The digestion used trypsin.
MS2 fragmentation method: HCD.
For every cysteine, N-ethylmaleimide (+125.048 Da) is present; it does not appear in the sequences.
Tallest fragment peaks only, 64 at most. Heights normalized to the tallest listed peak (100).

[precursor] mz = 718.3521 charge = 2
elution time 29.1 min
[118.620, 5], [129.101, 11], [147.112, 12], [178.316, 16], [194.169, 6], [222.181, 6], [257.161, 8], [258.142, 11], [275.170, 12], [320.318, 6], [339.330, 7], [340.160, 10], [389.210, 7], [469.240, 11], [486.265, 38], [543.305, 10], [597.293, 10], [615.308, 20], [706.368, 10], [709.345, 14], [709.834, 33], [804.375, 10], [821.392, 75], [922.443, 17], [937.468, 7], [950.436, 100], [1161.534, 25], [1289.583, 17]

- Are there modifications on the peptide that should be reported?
  No modifications to list.

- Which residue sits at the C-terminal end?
  It is lysine (K).

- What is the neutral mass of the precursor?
  Neutral mass = 2 × (m/z − 1.00728) = 1434.690 Da.

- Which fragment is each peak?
  147.112: y1, 275.170: y2, 389.210: y3, 486.265: y4, 615.308: y5, 543.305: b5, 706.368: b6, 821.392: b7, 950.436: b8, 1161.534: b10, 1289.583: b11, 129.101: y1-18, 257.161: y2-18, 258.142: y2-17, 469.240: y4-17, 597.293: y5-18, 804.375: b7-17, 922.443: a8, 709.345: parent-18(2+), 709.834: parent-17(2+), 340.160: int PNQ

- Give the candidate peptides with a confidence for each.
  * RLAAMYDEPNQK	99%